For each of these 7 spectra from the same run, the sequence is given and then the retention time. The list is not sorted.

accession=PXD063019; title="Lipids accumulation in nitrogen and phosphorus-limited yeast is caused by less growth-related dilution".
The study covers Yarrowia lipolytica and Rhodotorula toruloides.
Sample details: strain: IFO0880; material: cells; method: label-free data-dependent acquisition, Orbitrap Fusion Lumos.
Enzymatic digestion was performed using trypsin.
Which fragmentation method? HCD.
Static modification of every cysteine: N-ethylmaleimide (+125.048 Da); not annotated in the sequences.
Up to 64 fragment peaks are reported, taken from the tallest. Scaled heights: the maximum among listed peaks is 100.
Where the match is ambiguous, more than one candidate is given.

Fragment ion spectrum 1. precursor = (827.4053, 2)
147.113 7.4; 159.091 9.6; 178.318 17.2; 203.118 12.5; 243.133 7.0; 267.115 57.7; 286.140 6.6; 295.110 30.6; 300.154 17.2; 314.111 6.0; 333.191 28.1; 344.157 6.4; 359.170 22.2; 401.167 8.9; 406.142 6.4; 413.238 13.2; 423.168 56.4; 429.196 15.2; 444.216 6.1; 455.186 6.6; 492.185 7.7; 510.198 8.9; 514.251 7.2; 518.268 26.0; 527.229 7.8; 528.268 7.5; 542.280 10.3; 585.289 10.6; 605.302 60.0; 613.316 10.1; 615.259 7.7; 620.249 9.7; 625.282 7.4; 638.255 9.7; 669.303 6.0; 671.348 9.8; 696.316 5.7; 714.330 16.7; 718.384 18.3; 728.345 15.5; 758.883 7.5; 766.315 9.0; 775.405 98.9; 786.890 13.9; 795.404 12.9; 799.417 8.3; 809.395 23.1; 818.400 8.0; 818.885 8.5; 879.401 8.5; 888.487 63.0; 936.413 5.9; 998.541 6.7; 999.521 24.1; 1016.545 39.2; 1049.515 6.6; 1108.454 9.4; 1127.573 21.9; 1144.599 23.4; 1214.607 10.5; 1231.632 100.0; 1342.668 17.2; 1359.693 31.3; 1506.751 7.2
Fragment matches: [(147.113, "y1 +K"), (333.191, "y2 +W"), (518.268, "y4 +GQ"), (605.302, "y5 +S"), (718.384, "y6 +L"), (775.405, "y7 +G"), (888.487, "y8 +L"), (1016.545, "y9 +Q"), (1144.599, "y10 +Q"), (1231.632, "y11 +S"), (1359.693, "y12 +Q"), (1506.751, "y13 +F"), (295.110, "b2 +M[Oxidation]F"), (423.168, "b3 +Q"), (510.198, "b4 +S"), (638.255, "b5 +Q"), (766.315, "b6 +Q"), (879.401, "b7 +L"), (936.413, "b8 +G"), (1049.515, "b9 +L"), (444.216, "y3-NH3"), (998.541, "y9-H2O"), (999.521, "y9-NH3"), (1127.573, "y10-NH3"), (1214.607, "y11-NH3"), (1342.668, "y12-NH3"), (671.348, "y12-H2O^2+"), (359.170, "b3-CH4SO"), (406.142, "b3-NH3"), (492.185, "b4-H2O"), (620.249, "b5-H2O"), (267.115, "a2"), (795.404, "precursor-CH4SO^2+"), (818.400, "precursor-H2O^2+"), (818.885, "precursor-NH3^2+"), (344.157, "int QSQ"), (159.091, "Imm-W")]
Candidate: M[Oxidation]FQSQQLGLSGQWK
Probability: 0.99
Retention time: 56.1 min

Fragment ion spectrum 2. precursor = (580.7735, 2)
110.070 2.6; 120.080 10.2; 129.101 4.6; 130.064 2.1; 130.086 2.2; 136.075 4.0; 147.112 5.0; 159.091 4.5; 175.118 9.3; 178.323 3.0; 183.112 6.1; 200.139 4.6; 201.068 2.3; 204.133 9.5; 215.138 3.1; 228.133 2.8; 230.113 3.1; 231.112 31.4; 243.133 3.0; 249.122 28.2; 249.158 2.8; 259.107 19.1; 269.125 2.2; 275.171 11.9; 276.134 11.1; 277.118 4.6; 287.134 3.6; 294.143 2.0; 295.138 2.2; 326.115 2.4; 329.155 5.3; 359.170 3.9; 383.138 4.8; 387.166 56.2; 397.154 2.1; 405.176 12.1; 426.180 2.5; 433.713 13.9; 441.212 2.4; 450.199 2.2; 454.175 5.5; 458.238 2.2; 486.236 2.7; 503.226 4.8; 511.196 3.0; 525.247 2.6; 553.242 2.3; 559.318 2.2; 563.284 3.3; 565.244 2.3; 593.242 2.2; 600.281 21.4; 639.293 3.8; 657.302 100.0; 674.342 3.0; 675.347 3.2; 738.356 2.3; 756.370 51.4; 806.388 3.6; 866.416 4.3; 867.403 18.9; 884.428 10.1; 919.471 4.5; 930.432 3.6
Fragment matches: [(147.112, "y1 +K"), (204.133, "y2 +G"), (275.171, "y3 +A"), (503.226, "y4 +C"), (600.281, "y5 +P"), (657.302, "y6 +G"), (329.155, "y6^2+"), (756.370, "y7 +V"), (884.428, "y8 +Q"), (277.118, "b2 +EF"), (405.176, "b3 +Q"), (129.101, "y1-H2O"), (130.086, "y1-NH3"), (867.403, "y8-NH3"), (259.107, "b2-H2O"), (387.166, "b3-H2O"), (486.236, "b4-H2O"), (249.122, "a2"), (200.139, "int QV-CO"), (228.133, "int QV"), (276.134, "int FQ"), (326.115, "int PC"), (383.138, "int GPC"), (397.154, "int PCA"), (454.175, "int GPCA"), (120.080, "Imm-F")]
Candidate: EFQVGPCAGK
Probability: 0.99
Retention time: 50.0 min

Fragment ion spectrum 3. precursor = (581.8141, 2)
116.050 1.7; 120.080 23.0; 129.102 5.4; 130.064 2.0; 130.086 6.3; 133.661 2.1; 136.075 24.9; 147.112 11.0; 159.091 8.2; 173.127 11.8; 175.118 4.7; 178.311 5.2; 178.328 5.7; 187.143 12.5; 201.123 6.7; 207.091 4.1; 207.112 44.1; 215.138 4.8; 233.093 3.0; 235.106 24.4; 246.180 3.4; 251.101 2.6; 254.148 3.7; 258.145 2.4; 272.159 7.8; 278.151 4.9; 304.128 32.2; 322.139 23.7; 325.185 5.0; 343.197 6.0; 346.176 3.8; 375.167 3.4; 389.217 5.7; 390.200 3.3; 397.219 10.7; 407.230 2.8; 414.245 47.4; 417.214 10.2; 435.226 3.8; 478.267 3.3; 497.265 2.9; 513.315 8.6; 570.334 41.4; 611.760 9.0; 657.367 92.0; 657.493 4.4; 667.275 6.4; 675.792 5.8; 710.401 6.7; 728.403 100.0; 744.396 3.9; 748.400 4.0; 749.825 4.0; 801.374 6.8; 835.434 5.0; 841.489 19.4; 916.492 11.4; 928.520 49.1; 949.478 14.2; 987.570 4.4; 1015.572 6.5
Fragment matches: [(175.118, "y1 +R"), (414.245, "y4 +PAA"), (513.315, "y5 +V"), (570.334, "y6 +G"), (657.367, "y7 +S"), (728.403, "y8 +A"), (841.489, "y9 +L"), (928.520, "y10 +S"), (235.106, "b2 +AY"), (322.139, "b3 +S"), (435.226, "b4 +L"), (397.219, "y4-NH3"), (304.128, "b3-H2O"), (417.214, "b4-H2O"), (207.112, "a2"), (407.230, "a4"), (173.127, "int SL-CO"), (201.123, "int SL"), (233.093, "int YS-H2O"), (251.101, "int YS"), (254.148, "int GVP"), (272.159, "int SLA"), (325.185, "int GVPA"), (136.075, "Imm-Y")]
Candidate: AYSLASGVPAAR
Probability: 0.99
Retention time: 43.4 min

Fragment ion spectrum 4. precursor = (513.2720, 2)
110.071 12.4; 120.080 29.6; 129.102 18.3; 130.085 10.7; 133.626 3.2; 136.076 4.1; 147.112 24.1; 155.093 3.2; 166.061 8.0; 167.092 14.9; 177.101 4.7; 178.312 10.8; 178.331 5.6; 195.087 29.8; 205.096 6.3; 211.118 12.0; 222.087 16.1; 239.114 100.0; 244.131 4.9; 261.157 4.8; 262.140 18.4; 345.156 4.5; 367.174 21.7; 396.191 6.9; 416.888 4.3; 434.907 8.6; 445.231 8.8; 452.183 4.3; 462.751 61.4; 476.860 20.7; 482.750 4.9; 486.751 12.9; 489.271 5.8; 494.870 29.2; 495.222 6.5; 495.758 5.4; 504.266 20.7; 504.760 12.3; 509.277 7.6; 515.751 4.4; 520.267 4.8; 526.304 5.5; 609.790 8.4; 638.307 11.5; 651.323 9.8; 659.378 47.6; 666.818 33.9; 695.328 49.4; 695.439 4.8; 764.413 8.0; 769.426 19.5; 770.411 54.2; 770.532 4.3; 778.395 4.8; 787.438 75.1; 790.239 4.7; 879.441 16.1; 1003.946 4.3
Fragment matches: [(147.112, "y1 +K"), (262.140, "y2 +D"), (489.271, "y4 +NL"), (659.378, "y6 +GL"), (787.438, "y7 +Q"), (462.751, "y8^2+ +H"), (239.114, "b2 +TH"), (367.174, "b3 +Q"), (651.323, "b6 +GLN"), (764.413, "b7 +L"), (879.441, "b8 +D"), (129.102, "y1-H2O"), (130.085, "y1-NH3"), (244.131, "y2-H2O"), (769.426, "y7-H2O"), (770.411, "y7-NH3"), (211.118, "a2"), (504.266, "precursor-H2O^2+"), (504.760, "precursor-NH3^2+"), (110.071, "Imm-H")]
Candidate: THQGLNLDK
Probability: 0.99
Retention time: 21.7 min

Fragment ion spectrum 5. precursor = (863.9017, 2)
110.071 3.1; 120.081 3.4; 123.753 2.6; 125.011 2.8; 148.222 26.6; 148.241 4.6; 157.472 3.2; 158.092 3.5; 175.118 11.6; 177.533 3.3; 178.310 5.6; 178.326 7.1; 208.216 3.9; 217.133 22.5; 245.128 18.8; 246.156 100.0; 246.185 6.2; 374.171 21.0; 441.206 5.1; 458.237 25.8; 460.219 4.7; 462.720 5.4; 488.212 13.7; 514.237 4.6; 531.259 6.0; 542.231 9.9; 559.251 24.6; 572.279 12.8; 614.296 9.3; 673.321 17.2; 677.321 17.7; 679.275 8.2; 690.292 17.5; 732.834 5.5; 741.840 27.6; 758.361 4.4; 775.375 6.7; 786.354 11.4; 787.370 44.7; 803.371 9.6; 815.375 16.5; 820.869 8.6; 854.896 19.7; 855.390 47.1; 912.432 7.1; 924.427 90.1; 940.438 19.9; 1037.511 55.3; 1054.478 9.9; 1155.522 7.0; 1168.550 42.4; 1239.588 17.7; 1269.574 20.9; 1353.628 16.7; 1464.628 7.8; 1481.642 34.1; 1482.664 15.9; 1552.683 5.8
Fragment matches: [(175.118, "y1 +R"), (246.156, "y2 +A"), (458.237, "y4 +PD"), (572.279, "y5 +N"), (673.321, "y6 +T"), (787.370, "y7 +N"), (924.427, "y8 +H"), (462.720, "y8^2+"), (1037.511, "y9 +L"), (1168.550, "y10 +M"), (1239.588, "y11 +A"), (1353.628, "y12 +N"), (677.321, "y12^2+"), (1482.664, "y13 +E"), (741.840, "y13^2+"), (815.375, "y14^2+ +F"), (245.128, "b2 +PF"), (374.171, "b3 +E"), (488.212, "b4 +N"), (559.251, "b5 +A"), (690.292, "b6 +M"), (803.371, "b7 +L"), (940.438, "b8 +H"), (1054.478, "b9 +N"), (1155.522, "b10 +T"), (1269.574, "b11 +N"), (1481.642, "b13 +PD"), (1552.683, "b14 +A"), (158.092, "y1-NH3"), (441.206, "y4-NH3"), (732.834, "y13-H2O^2+"), (542.231, "b5-NH3"), (786.354, "b7-NH3"), (1464.628, "b13-NH3"), (217.133, "a2"), (460.219, "a4"), (531.259, "a5"), (775.375, "a7"), (912.432, "a8"), (854.896, "precursor-H2O^2+"), (855.390, "precursor-NH3^2+"), (110.071, "Imm-H"), (120.081, "Imm-F")]
Candidate: PFENAMLHNTNPDAR
Probability: 0.99
Retention time: 39.7 min

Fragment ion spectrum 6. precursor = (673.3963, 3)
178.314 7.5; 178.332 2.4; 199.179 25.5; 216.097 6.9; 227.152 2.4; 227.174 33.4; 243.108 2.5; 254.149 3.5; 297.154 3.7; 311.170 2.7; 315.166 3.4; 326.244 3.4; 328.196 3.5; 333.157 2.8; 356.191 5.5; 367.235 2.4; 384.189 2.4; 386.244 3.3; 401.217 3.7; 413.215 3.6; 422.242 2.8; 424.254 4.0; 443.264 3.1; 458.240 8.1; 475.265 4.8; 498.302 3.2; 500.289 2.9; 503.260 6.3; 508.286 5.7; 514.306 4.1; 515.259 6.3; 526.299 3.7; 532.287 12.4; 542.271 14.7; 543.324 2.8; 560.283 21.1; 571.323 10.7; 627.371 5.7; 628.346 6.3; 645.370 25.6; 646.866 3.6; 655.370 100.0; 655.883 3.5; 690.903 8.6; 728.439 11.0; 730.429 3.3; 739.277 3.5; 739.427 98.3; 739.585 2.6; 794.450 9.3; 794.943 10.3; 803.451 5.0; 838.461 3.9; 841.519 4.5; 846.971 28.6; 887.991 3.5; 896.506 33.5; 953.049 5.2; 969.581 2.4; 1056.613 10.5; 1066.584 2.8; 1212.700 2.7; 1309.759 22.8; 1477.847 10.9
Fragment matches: [(514.306, "y4"), (728.439, "y6 +TL"), (841.519, "y7 +I"), (969.581, "y8 +Q"), (1056.613, "y9 +S"), (1212.700, "y11 +GV"), (1309.759, "y12 +P"), (690.903, "y13^2+ +A"), (1477.847, "y14 +P"), (739.427, "y14^2+"), (803.451, "y15^2+ +Q"), (846.971, "y16^2+ +S"), (896.506, "y17^2+ +V"), (953.049, "y18^2+ +L"), (227.174, "b2 +IL"), (326.244, "b3 +V"), (646.866, "y12-NH3^2+"), (730.429, "y14-H2O^2+"), (794.450, "y15-H2O^2+"), (794.943, "y15-NH3^2+"), (838.461, "y16-NH3^2+"), (887.991, "y17-NH3^2+"), (199.179, "a2"), (216.097, "int SQ"), (254.149, "int PGV"), (297.154, "int QPA"), (315.166, "int VSQ"), (384.189, "int SQPA"), (422.242, "int PAPGV")]
Candidate: ILVSQPAPGVSQITLNRPK
Probability: 0.99
Retention time: 56.5 min

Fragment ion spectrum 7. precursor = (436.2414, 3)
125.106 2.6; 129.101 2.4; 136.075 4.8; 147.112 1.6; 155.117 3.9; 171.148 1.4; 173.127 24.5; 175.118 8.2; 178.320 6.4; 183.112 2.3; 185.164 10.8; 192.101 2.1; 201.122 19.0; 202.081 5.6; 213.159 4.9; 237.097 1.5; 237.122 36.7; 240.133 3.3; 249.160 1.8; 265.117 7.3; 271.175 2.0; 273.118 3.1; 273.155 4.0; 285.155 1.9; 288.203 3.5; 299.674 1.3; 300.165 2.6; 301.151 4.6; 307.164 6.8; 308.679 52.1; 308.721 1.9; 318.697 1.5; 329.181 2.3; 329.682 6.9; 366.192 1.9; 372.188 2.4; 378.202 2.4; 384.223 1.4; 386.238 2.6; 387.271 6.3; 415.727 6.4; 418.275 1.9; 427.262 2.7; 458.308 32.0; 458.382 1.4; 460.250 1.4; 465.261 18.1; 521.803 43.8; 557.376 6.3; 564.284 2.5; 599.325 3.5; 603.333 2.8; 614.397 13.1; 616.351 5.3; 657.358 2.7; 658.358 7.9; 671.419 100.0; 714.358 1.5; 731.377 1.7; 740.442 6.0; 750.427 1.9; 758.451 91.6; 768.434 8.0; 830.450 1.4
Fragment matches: [(175.118, "y1 +R"), (616.351, "y5"), (308.679, "y5^2+"), (731.377, "y6 +D"), (366.192, "y6^2+"), (830.450, "y7 +V"), (415.727, "y7^2+"), (465.261, "y8^2+ +V"), (521.803, "y9^2+ +L"), (603.333, "y10^2+ +Y"), (265.117, "b2 +TY"), (378.202, "b3 +L"), (599.325, "y5-NH3"), (299.674, "y5-H2O^2+"), (300.165, "y5-NH3^2+"), (714.358, "y6-NH3"), (237.122, "a2"), (136.075, "Imm-Y")]
Candidate: TYLVVDPSTRR
Probability: 0.99
Retention time: 40.0 min